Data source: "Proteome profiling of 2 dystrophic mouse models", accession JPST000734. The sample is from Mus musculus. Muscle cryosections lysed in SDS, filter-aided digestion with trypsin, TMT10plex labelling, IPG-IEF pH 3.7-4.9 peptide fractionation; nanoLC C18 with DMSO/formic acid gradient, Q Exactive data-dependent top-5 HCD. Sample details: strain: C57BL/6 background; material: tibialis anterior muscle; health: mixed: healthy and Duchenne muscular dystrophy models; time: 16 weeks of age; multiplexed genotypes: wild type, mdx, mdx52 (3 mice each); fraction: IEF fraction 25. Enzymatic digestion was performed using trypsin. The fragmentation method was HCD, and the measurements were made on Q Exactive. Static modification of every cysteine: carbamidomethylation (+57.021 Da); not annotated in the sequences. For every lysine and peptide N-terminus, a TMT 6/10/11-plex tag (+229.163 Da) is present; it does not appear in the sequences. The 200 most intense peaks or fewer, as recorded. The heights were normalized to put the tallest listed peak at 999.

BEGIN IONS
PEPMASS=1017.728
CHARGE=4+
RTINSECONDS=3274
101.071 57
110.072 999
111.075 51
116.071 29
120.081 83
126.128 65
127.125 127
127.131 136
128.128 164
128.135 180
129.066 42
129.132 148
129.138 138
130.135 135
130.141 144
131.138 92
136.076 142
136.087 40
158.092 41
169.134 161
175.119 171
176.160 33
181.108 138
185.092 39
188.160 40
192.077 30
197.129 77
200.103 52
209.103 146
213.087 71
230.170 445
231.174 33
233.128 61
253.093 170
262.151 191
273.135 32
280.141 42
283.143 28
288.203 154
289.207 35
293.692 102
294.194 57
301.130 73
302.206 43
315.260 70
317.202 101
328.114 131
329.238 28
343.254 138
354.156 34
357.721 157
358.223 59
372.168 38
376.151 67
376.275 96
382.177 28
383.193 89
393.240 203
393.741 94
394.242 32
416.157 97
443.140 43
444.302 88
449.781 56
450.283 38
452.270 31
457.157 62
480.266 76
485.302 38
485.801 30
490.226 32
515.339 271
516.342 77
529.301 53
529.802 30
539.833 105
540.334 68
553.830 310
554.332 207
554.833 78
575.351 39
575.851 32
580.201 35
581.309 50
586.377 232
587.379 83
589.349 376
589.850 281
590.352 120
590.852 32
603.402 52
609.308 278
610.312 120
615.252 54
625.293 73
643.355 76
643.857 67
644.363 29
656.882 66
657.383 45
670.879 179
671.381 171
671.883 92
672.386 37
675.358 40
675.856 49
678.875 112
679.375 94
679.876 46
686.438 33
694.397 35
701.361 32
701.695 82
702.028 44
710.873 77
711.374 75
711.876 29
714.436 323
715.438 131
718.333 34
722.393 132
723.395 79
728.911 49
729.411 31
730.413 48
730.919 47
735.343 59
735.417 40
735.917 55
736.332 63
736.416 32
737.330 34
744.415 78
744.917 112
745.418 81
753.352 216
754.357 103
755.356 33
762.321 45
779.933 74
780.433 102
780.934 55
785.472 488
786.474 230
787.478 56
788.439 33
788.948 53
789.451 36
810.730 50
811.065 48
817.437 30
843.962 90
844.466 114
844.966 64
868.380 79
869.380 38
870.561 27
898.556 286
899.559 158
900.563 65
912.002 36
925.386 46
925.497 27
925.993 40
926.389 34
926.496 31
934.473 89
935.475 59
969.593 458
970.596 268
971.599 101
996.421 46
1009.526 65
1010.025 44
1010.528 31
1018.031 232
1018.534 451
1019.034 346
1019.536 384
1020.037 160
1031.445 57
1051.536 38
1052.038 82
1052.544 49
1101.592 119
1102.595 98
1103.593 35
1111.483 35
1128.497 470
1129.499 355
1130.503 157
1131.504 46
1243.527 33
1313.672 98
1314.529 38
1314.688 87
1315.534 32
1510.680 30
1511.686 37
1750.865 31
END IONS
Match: ITAAQALAHAYFAQYHDPDDEPVADPYDQSFESR 99%
Chemical formula: C179[13C]4H260N45[15N]O60; Explained intensity: 66%; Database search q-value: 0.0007; Protein: Mitogen-activated protein kinase 14 (Mapk14, P47811); Protein positions: 297-330; Protein's organism: Mus musculus; Observed mass: 4066.883 Da
Peak annotations: 110.072 = immonium H, 785.472 = b_6, 1128.497 = y_9, 969.593 = b_8, 230.170 = whole tag, 589.349 = b_10(2+), 1129.499 = y_9 iso1, 714.436 = b_5, 553.830 = b_9(2+), 898.556 = b_7, 589.850 = b_10(2+) iso1, 515.339 = b_3, 970.596 = b_8 iso1, 586.377 = b_4, 786.474 = b_6 iso1, 753.352 = y_6, 554.332 = b_9(2+) iso1, 262.151 = y_2, 128.135 = reporter ion, 670.879 = b_11(2+), 175.119 = y_1, 671.381 = b_11(2+) iso1, 253.093 = int. HD, 128.128 = reporter ion, 169.134 = int. PV-CO, 899.559 = b_7 iso1, 1130.503 = y_9 iso2, 129.132 = reporter ion, 209.103 = int. AH, 130.141 = reporter ion, 136.076 = immonium Y, 129.138 = reporter ion, 181.108 = int. AH-CO, 343.254 = b_1, 127.131 = reporter ion, 130.135 = reporter ion, 328.114 = int. DPD, 715.438 = b_5 iso1, 127.125 = reporter ion, 590.352 = b_10(2+) iso2, 844.466 = b_14(2+) iso1, 744.917 = b_12(2+) iso1, 754.357 = y_6 iso1, 780.433 = b_13(2+) iso1, 971.599 = b_8 iso2, 416.157 = int. YHD, 131.138 = reporter ion, 671.883 = b_11(2+) iso2, 843.962 = b_14(2+), 383.193 = int. PVAD, 444.302 = b_2, 587.379 = b_4 iso1, 120.081 = immonium F, 1052.038 = b_17(2+) iso1, 745.418 = b_12(2+) iso2, 868.380 = y_7, 554.833 = b_9(2+) iso2, 744.415 = b_12(2+), 516.342 = b_3 iso1, 197.129 = int. PV, 779.933 = b_13(2+), 301.130 = int. YH, 625.293 = y_5, 213.087 = int. DP, 315.260 = a_1, 376.151 = int. DPY, 126.128 = reporter ion, 900.563 = b_7 iso2, 844.966 = b_14(2+) iso2, 736.332 = y_6-NH3, 457.157 = int. PDDE, 735.343 = y_6-H2O, 101.071 = immonium Q, 1031.445 = y_8, 787.478 = b_6 iso2, 780.934 = b_13(2+) iso2, 200.103 = int. AQ, 111.075 = immonium H iso1, 1052.544 = b_17(2+) iso2, 1131.504 = y_9 iso3, 443.140 = int. DPDD, 280.141 = int. AHA, 158.092 = y_1-NH3, 925.993 = b_15(2+) iso1, 185.092 = int. DP-CO, 1051.536 = b_17(2+), 372.168 = int. HAY, 869.380 = y_7 iso1, 672.386 = b_11(2+) iso3, 1511.686 = y_13 iso1, 737.330 = y_6-NH3 iso1, 755.356 = y_6 iso2, 1243.527 = y_10, 231.174 = whole tag iso1, 686.438 = a_5, 701.361 = b_17(3+), 273.135 = int. YH-CO, 590.852 = b_10(2+) iso3, 926.496 = b_15(2+) iso2, 1510.680 = y_13, 382.177 = int. AYF, 925.497 = b_15(2+), 870.561 = a_7